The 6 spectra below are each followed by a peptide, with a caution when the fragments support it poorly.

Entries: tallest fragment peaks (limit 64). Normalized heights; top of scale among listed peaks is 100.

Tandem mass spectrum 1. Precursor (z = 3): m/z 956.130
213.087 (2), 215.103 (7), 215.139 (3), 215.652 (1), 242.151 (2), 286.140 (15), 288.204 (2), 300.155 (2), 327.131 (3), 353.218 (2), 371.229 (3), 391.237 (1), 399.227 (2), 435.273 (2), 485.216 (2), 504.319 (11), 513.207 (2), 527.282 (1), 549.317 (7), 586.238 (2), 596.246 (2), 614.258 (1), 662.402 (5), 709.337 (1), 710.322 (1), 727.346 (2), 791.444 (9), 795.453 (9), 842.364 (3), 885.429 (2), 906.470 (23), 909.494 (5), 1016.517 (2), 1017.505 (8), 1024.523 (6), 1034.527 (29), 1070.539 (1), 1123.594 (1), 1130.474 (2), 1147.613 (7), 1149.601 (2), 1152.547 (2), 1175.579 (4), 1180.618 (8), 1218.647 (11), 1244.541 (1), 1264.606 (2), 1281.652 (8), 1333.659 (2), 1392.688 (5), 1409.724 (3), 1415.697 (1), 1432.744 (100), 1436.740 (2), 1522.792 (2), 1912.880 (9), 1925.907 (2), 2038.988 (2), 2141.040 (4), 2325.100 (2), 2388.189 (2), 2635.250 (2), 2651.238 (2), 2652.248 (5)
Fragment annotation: 504.32 = y4, 795.45 = y7 +PGH, 909.49 = y8 +N, 1024.52 = y9 +D, 1123.59 = y10 +V, 1180.62 = y11 +G, 1281.65 = y12 +T, 1409.72 = y13 +Q, 1522.79 = y14 +I, 1925.91 = y17 +DQC(+57.02), 2038.99 = y18 +L, 1070.54 = y19^2 +T, 2652.25 = y23, 215.14 = b2 +LT, 727.35 = b6, 1392.69 = y13-17, 2635.25 = y23-17, 709.34 = b6-18, 710.32 = b6-17, 327.13 = int. PN(+0.98)N, 513.21 = int. PN(+0.98)NW, 614.26 = int. PN(+0.98)NWT
Candidate: LTPN(+0.98)NWTLDQC(+57.02)IQTGVDNPGHPFIK (likely); LTPNN(+0.98)WTLDQC(+57.02)IQTGVDNPGHPFIK (unlikely)
Protein: Creatine kinase S-type, mitochondrial (ckmt2a, A0A2R9YJH5)
Protein positions: 79-103

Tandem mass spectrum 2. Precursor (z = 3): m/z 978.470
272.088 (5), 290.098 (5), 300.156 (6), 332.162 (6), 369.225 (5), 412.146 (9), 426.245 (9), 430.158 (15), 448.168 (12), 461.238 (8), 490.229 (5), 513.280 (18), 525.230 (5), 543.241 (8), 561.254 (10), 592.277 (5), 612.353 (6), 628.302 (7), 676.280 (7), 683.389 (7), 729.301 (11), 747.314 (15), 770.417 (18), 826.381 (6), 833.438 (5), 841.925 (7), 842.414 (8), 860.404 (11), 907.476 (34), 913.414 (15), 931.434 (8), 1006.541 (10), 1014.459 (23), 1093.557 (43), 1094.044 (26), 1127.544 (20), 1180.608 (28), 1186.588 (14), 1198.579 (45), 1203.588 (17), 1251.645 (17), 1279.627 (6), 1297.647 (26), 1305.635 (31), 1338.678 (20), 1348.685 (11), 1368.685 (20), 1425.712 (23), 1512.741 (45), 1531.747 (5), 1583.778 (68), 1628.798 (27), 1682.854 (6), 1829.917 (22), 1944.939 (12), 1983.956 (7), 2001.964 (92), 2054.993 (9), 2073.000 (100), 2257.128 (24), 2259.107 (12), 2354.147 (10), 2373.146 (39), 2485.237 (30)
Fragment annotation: 369.23 = y3 +PPR, 426.25 = y4 +G, 513.28 = y5 +S, 612.35 = y6 +V, 683.39 = y7 +A, 770.42 = y8 +S, 907.48 = y9 +H, 1006.54 = y10 +V, 1180.61 = y12 +SS, 1251.65 = y13 +A, 1338.68 = y14 +S, 1425.71 = y15 +S, 1512.74 = y16 +S, 1583.78 = y17 +A, 1682.85 = y18 +V, 841.93 = y18^2, 1829.92 = y19 +F, 1944.94 = y20 +D, 2001.96 = y21 +G, 2073.00 = y22 +A, 2257.13 = y24 +AL, 1186.59 = y25^2 +D, 2485.24 = y26 +L, 290.10 = b3 +SSD, 448.17 = b5 +SA, 561.25 = b6 +L, 676.28 = b7 +D, 747.31 = b8 +A, 860.40 = b9 +L, 931.43 = b10 +A, 1983.96 = y21-18, 2054.99 = y22-18, 2354.15 = y25-18, 272.09 = b3-18, 430.16 = b5-18, 543.24 = b6-18, 729.30 = b8-18, 300.16 = int. ALD
Candidate: SSDSALDALAGDFVASSSASSVHSAVSGPPR via the M+1 peak (confident)
Monoisotopic mass: 2931.3846 Da
Protein: Calpastatin (cast, A0A8M3ALB2)
Protein positions: 618-648
Order not shown by the fragments: S1-D3, S4-A5, P29-R31

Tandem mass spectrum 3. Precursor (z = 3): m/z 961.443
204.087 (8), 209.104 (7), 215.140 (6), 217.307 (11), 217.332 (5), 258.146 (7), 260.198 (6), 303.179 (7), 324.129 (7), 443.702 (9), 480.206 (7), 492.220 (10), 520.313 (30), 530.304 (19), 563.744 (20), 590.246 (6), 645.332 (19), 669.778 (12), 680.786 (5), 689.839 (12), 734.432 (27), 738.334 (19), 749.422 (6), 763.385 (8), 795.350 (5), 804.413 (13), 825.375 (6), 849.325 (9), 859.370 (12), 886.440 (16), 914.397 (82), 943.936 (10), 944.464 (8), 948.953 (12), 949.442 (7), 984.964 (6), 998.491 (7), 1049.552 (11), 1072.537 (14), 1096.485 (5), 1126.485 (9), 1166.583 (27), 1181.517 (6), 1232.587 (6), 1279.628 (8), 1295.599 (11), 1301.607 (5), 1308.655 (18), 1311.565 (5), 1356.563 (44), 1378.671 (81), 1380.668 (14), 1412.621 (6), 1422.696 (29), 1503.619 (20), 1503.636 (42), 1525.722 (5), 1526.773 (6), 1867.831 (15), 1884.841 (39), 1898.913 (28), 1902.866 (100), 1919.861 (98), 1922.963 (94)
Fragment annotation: 260.20 = y2 +LK, 520.31 = y4 +PY, 749.42 = y6 +TQ, 1166.58 = y10, 1378.67 = y12 +PD, 689.84 = y12^2, 1525.72 = y13 +F, 763.39 = y13^2, 1279.63 = y22^2, 480.21 = b3 +YC(+57.02)R, 914.40 = b7, 1126.49 = b9 +PD, 563.74 = b9^2, 1356.56 = b11 +TE, 1503.64 = b12 +F, 1181.52 = b20^2, 1311.57 = b22^2 +PY, 669.78 = b11-18^2, 590.25 = int. PDTEF
Candidate: YC(+57.02)RPEAHPDTEFPDTGC(+57.02)VTQPYLK via the M+1 peak (probable)
Monoisotopic mass: 2880.2847 Da
Protein: Signal transducer and activator of transcription (stat3, A0A8M2BB24)
Protein positions: 702-725
Order not shown by the fragments: Y1-C2, P4-H7, P8-D9, T10-E11, P13-D14, T15-V18, T19-Q20, P21-Y22, L23-K24

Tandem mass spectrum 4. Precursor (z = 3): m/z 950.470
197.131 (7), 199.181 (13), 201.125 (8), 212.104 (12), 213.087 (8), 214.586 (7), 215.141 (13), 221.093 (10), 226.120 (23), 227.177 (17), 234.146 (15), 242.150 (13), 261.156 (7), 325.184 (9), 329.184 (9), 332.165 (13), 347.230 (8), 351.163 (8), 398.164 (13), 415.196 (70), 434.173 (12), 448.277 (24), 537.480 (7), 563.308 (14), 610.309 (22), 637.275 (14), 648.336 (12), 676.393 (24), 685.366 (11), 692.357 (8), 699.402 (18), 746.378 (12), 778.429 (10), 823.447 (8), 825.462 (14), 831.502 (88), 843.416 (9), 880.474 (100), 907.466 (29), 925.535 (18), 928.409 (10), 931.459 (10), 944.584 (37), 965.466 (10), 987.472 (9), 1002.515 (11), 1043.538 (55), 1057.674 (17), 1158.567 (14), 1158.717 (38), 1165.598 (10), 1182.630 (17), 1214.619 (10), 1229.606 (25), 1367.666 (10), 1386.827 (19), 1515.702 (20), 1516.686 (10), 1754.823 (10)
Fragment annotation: 234.15 = y2 +SK, 347.23 = y3 +L, 448.28 = y4 +T, 563.31 = y5 +D, 676.39 = y6 +L, 823.45 = y7 +F, 880.47 = y8 +G, 1043.54 = y9 +Y, 1158.57 = y10 +D, 1229.61 = y11 +A, 1515.70 = y14 +GND, 1002.52 = b10, 242.15 = int. GLA, 329.18 = int. NIT
Candidate: AIDGNITLFGLAFGNDADYGFLDTLSK via the M+1 peak (likely); AIDGNITLFGLAFGN(+0.98)DADYGFLDTLSK (unlikely); AIDGN(+0.98)ITLFGLAFGNDADYGFLDTLSK (unlikely)
Protein: Inter-alpha-trypsin inhibitor heavy chain H3 (itih3a.1, A0A8M1N625)
Protein positions: 387-413

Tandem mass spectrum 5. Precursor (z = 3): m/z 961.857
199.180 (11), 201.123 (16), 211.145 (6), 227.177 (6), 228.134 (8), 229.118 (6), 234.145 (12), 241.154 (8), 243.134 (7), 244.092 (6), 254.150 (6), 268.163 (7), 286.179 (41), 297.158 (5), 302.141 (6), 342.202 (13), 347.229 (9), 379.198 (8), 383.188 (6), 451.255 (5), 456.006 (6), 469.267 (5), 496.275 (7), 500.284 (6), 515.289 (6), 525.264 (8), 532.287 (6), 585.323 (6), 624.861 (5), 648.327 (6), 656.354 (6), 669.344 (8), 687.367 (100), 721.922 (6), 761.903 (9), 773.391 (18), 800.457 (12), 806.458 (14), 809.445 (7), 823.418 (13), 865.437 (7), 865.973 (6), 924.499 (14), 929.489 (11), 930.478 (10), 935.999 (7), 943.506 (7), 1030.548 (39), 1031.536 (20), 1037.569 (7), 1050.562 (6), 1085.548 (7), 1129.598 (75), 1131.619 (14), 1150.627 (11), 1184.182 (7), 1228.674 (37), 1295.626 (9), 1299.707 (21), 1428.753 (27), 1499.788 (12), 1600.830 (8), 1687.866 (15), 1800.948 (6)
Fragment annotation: 687.37 = y5, 800.46 = y6 +I, 929.49 = y7 +E, 1030.55 = y8 +T, 1129.60 = y9 +V, 1228.67 = y10 +V, 1299.71 = y11 +A, 1428.75 = y12 +E, 1499.79 = y13 +A, 1600.83 = y14 +T, 1687.87 = y15 +S, 1800.95 = y16 +L, 286.18 = b3 +TAL, 585.32 = b6 +LDA, 656.35 = b7 +A, 669.34 = y5-18, 268.16 = b3-18, 496.28 = b5-18, 201.12 = int. SL, 211.15 = int. IP, 228.13 = int. AGV, 229.12 = int. LD, 243.13 = int. EI, 342.20 = int. LLD
Candidate: TALLDAAGVASLLSTAEAVVTEIPK(+57.02)EEK (possible); TALLDAAGVASLLSTAEAVVTEIPKE(+57.02)EK (unlikely); TALLDAAGVASLLSTAEAVVTEIPKEE(+57.02)K (unlikely)

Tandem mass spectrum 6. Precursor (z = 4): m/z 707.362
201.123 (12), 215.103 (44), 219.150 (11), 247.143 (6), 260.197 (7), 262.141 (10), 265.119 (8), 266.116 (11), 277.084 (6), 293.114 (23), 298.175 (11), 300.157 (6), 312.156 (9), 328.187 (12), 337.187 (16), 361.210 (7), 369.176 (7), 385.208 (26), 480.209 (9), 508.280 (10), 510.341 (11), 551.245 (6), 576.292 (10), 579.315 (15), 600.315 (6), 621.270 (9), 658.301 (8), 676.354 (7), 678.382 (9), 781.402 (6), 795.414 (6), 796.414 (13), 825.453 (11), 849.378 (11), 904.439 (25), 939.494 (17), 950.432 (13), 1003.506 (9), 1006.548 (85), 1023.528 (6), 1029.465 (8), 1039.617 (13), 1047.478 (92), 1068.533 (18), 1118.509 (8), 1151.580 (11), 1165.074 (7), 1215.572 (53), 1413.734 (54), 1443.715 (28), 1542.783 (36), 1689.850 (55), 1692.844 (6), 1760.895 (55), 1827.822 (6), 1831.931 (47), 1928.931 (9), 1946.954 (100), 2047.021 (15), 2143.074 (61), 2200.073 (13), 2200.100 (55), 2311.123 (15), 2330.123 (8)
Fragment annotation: 260.20 = y2 +IK, 510.34 = y4 +HI, 1039.62 = y8, 1443.72 = y11 +C(+57.02)ED, 1542.78 = y12 +V, 1689.85 = y13 +F, 1760.90 = y14 +A, 1831.93 = y15 +A, 1946.95 = y16 +D, 2143.07 = y18 +PV, 2200.10 = y19 +G, 1165.07 = y20^2 +E, 215.10 = b2 +DV, 328.19 = b3 +L, 385.21 = b4 +G, 781.40 = b8, 1928.93 = y16-18, 2311.12 = y20-18, 219.15 = int. FV-28, 247.14 = int. FV, 300.16 = int. GIE, 312.16 = int. PVD, 369.18 = int. GPVD
Candidate: DVLGIEGPVDAAFVC(+57.02)EDH(+57.02)HVVHIIK (unlikely); DVLGIEGPVDAAFVC(+57.02)EDHH(+57.02)VVHIIK (unlikely)

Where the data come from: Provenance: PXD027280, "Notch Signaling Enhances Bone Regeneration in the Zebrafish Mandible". Species sampled: Danio rerio. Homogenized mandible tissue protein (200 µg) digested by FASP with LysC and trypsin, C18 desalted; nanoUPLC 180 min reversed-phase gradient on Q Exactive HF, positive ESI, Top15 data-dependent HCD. Digest: trypsin. Tandem mass spectra were obtained on Q Exactive HF. Multiply charged fragments may be listed at their singly charged m/z, since the data were charge-deconvoluted.